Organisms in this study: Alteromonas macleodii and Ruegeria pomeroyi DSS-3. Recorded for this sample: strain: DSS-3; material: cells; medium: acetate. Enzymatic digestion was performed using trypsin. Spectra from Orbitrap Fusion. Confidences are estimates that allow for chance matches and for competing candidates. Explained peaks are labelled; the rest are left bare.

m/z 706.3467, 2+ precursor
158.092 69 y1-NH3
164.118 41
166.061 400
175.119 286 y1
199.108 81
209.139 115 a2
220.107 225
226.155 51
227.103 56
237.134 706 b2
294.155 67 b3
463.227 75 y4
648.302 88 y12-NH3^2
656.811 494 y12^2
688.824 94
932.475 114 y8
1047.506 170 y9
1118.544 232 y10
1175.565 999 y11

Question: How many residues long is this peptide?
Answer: The peptide is 13 residues long.

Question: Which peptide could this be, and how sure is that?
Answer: VHGADENILNSSR
Estimated probability: 99%
Competing matches: none found

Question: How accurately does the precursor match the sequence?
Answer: Calculation gives m/z 706.3499, hence an error of -4.5 ppm.

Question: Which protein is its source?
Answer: Monooxygenase family protein (SPO0682, Q5LVL8, Ruegeria pomeroyi), residues 360 to 372.

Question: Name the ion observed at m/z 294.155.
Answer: Ion b3 is the peak at m/z 294.155: the first 3 residues (VHG), charge 1+.